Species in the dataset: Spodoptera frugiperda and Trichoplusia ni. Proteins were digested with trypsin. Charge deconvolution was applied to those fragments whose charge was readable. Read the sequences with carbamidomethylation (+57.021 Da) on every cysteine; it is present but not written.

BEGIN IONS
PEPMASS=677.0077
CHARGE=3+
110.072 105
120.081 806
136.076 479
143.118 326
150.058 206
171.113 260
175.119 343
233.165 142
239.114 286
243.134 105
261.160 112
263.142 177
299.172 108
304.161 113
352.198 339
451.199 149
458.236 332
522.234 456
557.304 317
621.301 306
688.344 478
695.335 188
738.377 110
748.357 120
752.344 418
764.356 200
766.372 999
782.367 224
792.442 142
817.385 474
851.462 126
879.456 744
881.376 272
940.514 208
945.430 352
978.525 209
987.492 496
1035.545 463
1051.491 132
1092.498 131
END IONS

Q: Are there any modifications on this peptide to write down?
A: Yes. Modification entry: oxidation on M16.

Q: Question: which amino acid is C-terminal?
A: Arginine (R)

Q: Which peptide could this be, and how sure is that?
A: THIIDDALVGLEMVAM[Oxidation]ER
Confidence: 99%

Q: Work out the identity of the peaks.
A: {"110.07": "imm(H)", "143.12": "internal-GL-CO", "171.11": "internal-GL", "175.12": "y(1)+", "239.11": "b(2)+", "243.13": "internal-LE", "304.16": "y(2)+", "352.20": "b(3)+", "451.20": "y(3)+", "458.24": "y(4)-CH4SO+", "522.23": "y(4)+", "557.30": "y(5)-CH4SO+", "621.30": "y(5)+", "688.34": "y(6)-CH4SO+", "695.34": "b(6)+", "738.38": "a(7)+", "748.36": "b(7)-H2O+", "752.34": "y(6)+", "766.37": "b(7)+", "817.39": "y(7)-CH4SO+", "851.46": "a(8)+", "879.46": "b(8)+", "978.53": "b(9)+", "987.49": "y(9)-CH4SO+", "1035.55": "b(10)+", "1051.49": "y(9)+"}

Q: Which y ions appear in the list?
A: y1, y2, y3, y4, y5, y6 and y9.

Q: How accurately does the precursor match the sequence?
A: The error is -0.4 ppm relative to the theoretical m/z of 677.0079.

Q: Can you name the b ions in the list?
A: b2, b3, b6, b7, b8, b9 and b10.

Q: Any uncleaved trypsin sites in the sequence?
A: The peptide contains none.